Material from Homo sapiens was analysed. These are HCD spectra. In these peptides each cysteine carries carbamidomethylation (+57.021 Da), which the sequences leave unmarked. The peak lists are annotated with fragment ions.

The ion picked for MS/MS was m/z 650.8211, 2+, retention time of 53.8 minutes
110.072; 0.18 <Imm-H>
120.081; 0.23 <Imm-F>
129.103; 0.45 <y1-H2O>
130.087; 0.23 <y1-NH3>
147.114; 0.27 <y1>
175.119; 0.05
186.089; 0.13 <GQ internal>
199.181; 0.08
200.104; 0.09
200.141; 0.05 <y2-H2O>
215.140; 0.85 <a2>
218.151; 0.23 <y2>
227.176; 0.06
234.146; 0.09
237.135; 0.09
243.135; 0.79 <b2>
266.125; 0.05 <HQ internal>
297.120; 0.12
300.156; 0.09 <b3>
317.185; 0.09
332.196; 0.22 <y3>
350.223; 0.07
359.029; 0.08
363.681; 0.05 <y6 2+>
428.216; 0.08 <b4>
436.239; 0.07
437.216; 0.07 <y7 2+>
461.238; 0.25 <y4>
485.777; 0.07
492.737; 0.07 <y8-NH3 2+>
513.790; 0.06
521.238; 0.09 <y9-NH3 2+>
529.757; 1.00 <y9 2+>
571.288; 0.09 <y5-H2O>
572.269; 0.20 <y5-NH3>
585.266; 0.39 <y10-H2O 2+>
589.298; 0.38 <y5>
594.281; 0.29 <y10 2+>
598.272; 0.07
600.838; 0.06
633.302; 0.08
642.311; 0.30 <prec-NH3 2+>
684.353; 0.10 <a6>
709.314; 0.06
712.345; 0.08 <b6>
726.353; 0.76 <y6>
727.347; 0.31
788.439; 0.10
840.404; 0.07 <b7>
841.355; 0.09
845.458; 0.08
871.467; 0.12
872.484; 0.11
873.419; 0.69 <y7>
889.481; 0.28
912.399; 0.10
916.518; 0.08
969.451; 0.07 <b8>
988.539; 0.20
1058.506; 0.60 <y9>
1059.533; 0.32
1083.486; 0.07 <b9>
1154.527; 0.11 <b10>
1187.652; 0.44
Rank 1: LEGQFHQENAK (prob. 99%)
Modifications: none; Theoretical neutral mass: 1299.6208 Da; Mass error: +5.3 ppm; Intensity explained: 73%; Cleavages seen: 10 of 10; Order not shown by the fragments: none